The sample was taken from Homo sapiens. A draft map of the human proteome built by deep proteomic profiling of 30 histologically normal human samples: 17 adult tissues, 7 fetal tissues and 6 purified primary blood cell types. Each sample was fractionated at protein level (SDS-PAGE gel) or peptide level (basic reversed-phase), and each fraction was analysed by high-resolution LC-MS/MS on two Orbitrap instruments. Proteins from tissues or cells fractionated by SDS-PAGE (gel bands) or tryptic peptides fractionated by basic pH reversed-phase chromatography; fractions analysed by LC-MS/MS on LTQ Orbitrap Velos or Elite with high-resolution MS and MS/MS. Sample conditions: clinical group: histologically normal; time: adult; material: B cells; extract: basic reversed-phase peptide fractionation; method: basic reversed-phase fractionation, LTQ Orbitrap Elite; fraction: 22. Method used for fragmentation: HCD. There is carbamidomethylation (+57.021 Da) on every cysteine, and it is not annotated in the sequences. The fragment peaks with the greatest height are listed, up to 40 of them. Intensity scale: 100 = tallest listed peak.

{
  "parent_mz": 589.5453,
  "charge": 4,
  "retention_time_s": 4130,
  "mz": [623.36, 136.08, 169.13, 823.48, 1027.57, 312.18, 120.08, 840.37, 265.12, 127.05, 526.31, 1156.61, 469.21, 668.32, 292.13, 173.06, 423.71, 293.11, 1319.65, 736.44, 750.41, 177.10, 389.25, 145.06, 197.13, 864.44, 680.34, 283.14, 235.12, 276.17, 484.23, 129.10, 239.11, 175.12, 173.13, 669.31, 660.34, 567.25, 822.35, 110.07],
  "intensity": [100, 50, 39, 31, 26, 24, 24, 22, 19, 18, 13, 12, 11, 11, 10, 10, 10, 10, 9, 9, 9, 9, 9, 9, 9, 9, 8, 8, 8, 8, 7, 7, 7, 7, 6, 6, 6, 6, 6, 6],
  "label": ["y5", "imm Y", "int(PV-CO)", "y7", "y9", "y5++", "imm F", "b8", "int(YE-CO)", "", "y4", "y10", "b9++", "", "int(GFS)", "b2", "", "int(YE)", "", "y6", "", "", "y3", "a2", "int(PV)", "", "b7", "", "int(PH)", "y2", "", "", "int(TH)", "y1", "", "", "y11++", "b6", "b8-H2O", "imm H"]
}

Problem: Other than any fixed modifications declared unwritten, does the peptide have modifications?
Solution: None to report.

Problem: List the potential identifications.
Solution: GDGVTHICPVYEGFSLPHLTR
Posterior probability: 0.99

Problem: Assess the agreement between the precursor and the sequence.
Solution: m/z (calc) = 589.5442; error = +1.8 ppm.

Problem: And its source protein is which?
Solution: Actin-related protein 2 (ACTR2, P61160), residues 160 to 180.

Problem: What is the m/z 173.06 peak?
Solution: m/z 173.06 represents b2, namely the first 2 residues (GD), charge 1+.